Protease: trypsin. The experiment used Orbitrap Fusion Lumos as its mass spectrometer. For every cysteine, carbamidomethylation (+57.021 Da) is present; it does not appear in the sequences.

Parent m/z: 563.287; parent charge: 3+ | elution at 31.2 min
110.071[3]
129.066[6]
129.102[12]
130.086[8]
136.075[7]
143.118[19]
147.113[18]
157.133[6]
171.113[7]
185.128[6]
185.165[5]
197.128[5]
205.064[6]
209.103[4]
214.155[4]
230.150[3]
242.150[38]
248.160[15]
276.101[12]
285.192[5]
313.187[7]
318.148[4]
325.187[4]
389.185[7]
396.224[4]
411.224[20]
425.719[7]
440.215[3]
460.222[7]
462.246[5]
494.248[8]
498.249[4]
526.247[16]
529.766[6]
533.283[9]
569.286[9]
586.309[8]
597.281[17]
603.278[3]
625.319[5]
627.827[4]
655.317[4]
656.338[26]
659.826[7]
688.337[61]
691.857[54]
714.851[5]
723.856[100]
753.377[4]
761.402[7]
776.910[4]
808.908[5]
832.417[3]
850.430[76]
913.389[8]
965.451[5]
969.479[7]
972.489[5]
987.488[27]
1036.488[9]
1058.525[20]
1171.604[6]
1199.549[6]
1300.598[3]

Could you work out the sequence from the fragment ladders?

Taking the precursor at m/z 563.287 with its charge of 3+, we get a neutral mass of 1686.839 Da.

Start at 19.018 (water plus a proton) and follow the y series from the C-terminus:
y1 147.113: +128.095 = K
y2 248.160: +101.047 = T
y3 411.224: +163.064 = Y
y4 526.247: +115.023 = D
y5 625.319: +99.072 = V
y6 753.377: +128.058 = Q
y7 850.430: +97.053 = P
y8 987.488: +137.058 = H
y9 1058.525: +71.037 = A
y10 1171.604: +113.079 = L/I
Between the last y ion and the whole peptide (MH+): 516.24 = a stretch of undetermined residues

With a proton (1.007) as the starting point, the b ladder from the N-terminus reads:
b ion 129.066: +128.059 = a gap that fits Q, or A + G (order open)
b ion 242.150: +113.084 = L/I
b ion 313.187: +71.037 = A

Joining the ladders at b 313.187 and y 1171.604: 204.06 = a gap that fits G + M(+15.99) (order open)

Combined: [gap 128.059]LA[gap 204.06]LAHPQVDYTK. These steps give only the mass of each gap. Read L as L or I.

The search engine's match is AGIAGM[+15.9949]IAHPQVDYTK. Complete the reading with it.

128.059: AG, 128.059 by calculation
204.06: GM[+15.9949], 204.057 by calculation
Calculated mass 1686.840 Da; observed 1686.839 Da.

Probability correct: 99%
Fragment annotation:
| m/z | ion |
|---|---|
| 147.113 | y1 |
| 248.160 | y2 |
| 411.224 | y3 |
| 526.247 | y4 |
| 625.319 | y5 |
| 753.377 | y6 |
| 850.430 | y7 |
| 425.719 | y7²⁺ |
| 987.488 | y8 |
| 494.248 | y8²⁺ |
| 1058.525 | y9 |
| 529.766 | y9²⁺ |
| 1171.604 | y10 |
| 586.309 | y10²⁺ |
| 659.826 | y11²⁺ |
| 688.337 | y12²⁺ |
| 723.856 | y13²⁺ |
| 808.908 | y15²⁺ |
| 129.066 | b2 |
| 242.150 | b3 |
| 313.187 | b4 |
| 129.102 | y1-H2O |
| 130.086 | y1-NH3 |
| 230.150 | y2-H2O |
| 832.417 | y7-H2O |
| 969.479 | y8-H2O |
| 627.827 | y11-CH4SO²⁺ |
| 656.338 | y12-CH4SO²⁺ |
| 691.857 | y13-CH4SO²⁺ |
| 714.851 | y13-H2O²⁺ |
| 776.910 | y15-CH4SO²⁺ |
| 214.155 | a3 |
| 285.192 | a4 |
| 143.118 | int GI-CO |
| 157.133 | int IA-CO |
| 171.113 | int GI |
| 185.128 | int IA |
| 205.064 | int GM[+15.9949] |
| 209.103 | int AH |
| 276.101 | int AGM[+15.9949] |
| 318.148 | int GM[+15.9949]I |
| 325.187 | int PQV |
| 389.185 | int IAGM[+15.9949] |
| 440.215 | int PQVD |
| 462.246 | int HPQV |
| 603.278 | int PQVDY |
| 110.071 | imm H |
| 136.075 | imm Y |